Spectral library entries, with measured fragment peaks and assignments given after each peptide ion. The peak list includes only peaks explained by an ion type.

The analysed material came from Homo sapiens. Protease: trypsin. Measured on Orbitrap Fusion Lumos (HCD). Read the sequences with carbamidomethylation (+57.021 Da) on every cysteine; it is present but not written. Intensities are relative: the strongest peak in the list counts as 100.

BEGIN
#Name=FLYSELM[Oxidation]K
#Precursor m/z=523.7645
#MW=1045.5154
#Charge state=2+
# mass/charge  int  Ion
120.080  50  F immonium
129.102  8  y1-H2O
130.086  3  y1-NH3
136.075  16  Y immonium
147.113  6  y1
230.150  2  y2-CH4SO
233.165  73  a2
261.159  23  b2
294.148  10  y2
343.235  2  y3-CH4SO
380.146  3  internal-YSE
393.689  3  y6(2+)
407.233  7  y3
472.280  2  y4-CH4SO
477.201  2  internal-SELM[Oxidation]
493.229  3  internal-LYSE
536.275  5  y4
559.308  8  y5-CH4SO
623.307  29  y5
722.372  56  y6-CH4SO
768.356  5  y6-H2O
786.370  100  y6
835.455  10  y7-CH4SO
899.454  15  y7
END
Conf.: almost certain

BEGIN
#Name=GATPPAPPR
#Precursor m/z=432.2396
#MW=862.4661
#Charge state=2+
# mass/charge  int  Ion
129.066  4  b2
169.097  4  internal-PA
171.113  5  internal-TP-CO
175.119  23  y1
181.097  7  internal-TP-H2O
199.107  4  internal-TP
230.113  9  b3
269.161  24  y5(2+)
299.170  5  a4
317.687  100  y6(2+)
327.166  16  b4
359.206  12  y7-H2O(2+)
369.225  14  y3
423.236  5  precursor-H2O(2+)
440.261  10  y4
537.314  90  y5
634.367  51  y6
END
Conf.: almost certain